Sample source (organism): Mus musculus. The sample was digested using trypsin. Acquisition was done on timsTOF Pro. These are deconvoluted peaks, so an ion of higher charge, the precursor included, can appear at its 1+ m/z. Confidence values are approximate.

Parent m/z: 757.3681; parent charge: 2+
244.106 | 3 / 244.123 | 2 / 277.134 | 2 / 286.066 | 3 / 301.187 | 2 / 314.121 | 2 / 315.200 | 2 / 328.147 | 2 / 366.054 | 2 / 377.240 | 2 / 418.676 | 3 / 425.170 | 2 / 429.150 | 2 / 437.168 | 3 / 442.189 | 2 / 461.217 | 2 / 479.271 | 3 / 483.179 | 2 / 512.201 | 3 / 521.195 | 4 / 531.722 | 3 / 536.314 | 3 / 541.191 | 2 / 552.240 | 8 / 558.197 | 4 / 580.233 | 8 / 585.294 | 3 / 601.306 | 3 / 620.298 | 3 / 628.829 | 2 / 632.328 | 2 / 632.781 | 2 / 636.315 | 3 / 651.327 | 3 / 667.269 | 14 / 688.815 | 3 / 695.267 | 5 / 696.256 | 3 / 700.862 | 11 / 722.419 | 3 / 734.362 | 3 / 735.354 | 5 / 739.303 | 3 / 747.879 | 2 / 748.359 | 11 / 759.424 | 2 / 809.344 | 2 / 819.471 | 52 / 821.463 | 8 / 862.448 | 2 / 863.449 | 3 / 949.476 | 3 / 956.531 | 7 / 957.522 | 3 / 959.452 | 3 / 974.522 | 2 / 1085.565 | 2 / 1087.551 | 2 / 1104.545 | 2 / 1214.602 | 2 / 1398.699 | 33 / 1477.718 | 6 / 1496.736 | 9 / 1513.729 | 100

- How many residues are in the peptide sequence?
  It contains 13 residues.

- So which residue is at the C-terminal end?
  R, that is, arginine.

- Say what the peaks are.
    536.31 y4
  722.42 y6 +SV
  819.47 y7 +P
  956.53 y8 +H
  1085.57 y9 +E
  651.33 y11^2+ +ES
  1398.70 y12 +P
  695.27 b6
  667.27 a6
  748.36 parent-18^2+
  1513.73 parent
  580.23 internal PESEH

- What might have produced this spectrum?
  1) DPESEHPSVTLFR [99%]

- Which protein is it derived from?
  Aminoacylase-1 (Acy1, Q99JW2), residues 5 to 17.

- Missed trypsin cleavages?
  No.

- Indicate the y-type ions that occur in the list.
  y4, y6, y7, y8, y9, y11 and y12.